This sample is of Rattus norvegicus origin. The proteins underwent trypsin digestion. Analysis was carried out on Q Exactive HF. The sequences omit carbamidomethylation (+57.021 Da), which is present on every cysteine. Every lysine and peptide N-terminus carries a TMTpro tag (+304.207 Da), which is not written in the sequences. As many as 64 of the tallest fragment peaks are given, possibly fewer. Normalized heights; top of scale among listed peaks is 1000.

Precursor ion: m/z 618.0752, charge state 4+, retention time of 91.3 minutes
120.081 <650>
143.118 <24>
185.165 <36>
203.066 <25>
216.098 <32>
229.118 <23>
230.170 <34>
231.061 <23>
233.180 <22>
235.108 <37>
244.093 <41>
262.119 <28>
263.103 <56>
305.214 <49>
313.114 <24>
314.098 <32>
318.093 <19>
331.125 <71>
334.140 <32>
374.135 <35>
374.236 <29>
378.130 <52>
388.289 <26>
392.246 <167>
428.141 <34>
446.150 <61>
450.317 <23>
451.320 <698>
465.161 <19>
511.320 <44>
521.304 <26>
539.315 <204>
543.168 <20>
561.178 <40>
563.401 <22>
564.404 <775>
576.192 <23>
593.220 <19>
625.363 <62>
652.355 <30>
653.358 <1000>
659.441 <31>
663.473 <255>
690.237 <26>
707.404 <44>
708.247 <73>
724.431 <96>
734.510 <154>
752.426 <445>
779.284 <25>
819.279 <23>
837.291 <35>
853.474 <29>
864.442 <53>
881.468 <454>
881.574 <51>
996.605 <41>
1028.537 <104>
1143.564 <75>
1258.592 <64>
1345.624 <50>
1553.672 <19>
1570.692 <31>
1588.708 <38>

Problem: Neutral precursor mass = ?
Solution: Multiplying (m/z − 1.00728) by 4 gives a neutral mass of 2468.272 Da.

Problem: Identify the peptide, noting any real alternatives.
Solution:
- SFNVEFDDSQDFAVLK	99%

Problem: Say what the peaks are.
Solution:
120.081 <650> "imm F"
143.118 <24> "unknown"
185.165 <36> "unknown"
203.066 <25> "DS internal"
216.098 <32> "SQ internal"
229.118 <23> "VE internal"
230.170 <34> "unknown"
231.061 <23> "DD internal"
233.180 <22> "unknown"
235.108 <37> "FD-CO internal"
244.093 <41> "QD internal"
262.119 <28> "FN internal"
263.103 <56> "FD internal"
305.214 <49> "whole tag"
313.114 <24> "DSQ-H2O internal"
314.098 <32> "unknown"
318.093 <19> "DDS internal"
331.125 <71> "DSQ internal"
334.140 <32> "DFA internal"
374.135 <35> "unknown"
374.236 <29> "unknown"
378.130 <52> "FDD internal"
388.289 <26> "unknown"
392.246 <167> "b(1)+"
428.141 <34> "unknown"
446.150 <61> "DDSQ internal"
450.317 <23> "unknown"
451.320 <698> "y(1)+"
465.161 <19> "FDDS internal"
511.320 <44> "a(2)+"
521.304 <26> "b(2)-H2O+"
539.315 <204> "b(2)+"
543.168 <20> "unknown"
561.178 <40> "unknown"
563.401 <22> "unknown"
564.404 <775> "y(2)+"
576.192 <23> "unknown"
593.220 <19> "unknown"
625.363 <62> "a(3)+"
652.355 <30> "unknown"
653.358 <1000> "b(3)+"
659.441 <31> "unknown"
663.473 <255> "y(3)+"
690.237 <26> "unknown"
707.404 <44> "unknown"
708.247 <73> "unknown"
724.431 <96> "a(4)+"
734.510 <154> "y(4)+"
752.426 <445> "b(4)+"
779.284 <25> "unknown"
819.279 <23> "unknown"
837.291 <35> "unknown"
853.474 <29> "a(5)+"
864.442 <53> "b(5)-NH3+"
881.468 <454> "b(5)+"
881.574 <51> "y(5)+"
996.605 <41> "y(6)+"
1028.537 <104> "b(6)+"
1143.564 <75> "b(7)+"
1258.592 <64> "b(8)+"
1345.624 <50> "b(9)+"
1553.672 <19> "unknown"
1570.692 <31> "b(11)-H2O+"
1588.708 <38> "b(11)+"

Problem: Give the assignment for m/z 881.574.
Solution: The m/z 881.574 peak is y(5)+, meaning the last 5 residues (FAVLK), charge 1+.